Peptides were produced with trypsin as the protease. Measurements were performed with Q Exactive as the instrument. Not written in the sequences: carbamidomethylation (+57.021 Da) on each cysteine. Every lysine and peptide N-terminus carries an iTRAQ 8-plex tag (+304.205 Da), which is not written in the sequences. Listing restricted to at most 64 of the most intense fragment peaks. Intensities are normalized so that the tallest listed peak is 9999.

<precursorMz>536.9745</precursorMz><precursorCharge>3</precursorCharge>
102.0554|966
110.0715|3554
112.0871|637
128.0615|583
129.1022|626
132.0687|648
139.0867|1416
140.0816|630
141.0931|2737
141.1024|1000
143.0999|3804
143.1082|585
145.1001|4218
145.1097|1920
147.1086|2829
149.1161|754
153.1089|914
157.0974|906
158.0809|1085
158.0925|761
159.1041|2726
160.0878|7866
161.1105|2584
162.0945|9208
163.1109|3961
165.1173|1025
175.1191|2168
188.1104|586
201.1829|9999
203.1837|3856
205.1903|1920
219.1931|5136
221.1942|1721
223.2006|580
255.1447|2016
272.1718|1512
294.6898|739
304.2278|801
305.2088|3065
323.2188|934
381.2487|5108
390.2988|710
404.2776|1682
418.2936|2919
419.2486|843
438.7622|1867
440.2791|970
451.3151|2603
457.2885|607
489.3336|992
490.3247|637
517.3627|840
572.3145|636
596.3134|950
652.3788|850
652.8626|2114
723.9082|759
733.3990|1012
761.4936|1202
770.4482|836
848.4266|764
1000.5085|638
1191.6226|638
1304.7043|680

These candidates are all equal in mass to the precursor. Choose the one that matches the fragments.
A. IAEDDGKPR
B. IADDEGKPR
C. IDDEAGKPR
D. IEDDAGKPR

Answer: A
Matched b and y ions per candidate: 11 for A, 9 for B, 8 for C and 8 for D.

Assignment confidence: very strong, 99%
Peak annotations: 175.12 -> y1 +R | 272.17 -> y2 +P | 761.49 -> y4 +GK | 381.25 -> y4 2+ | 438.76 -> y5 2+ +D | 1191.62 -> y8 +AED | 596.31 -> y8 2+ | 418.29 -> b1 +I | 489.33 -> b2 +A | 733.40 -> b4 +ED | 848.43 -> b5 +D | 158.09 -> y1-NH3 | 255.14 -> y2-NH3 | 390.30 -> a1 | 102.06 -> immonium E | 112.09 -> immonium R-NH3 | 305.21 -> intact tag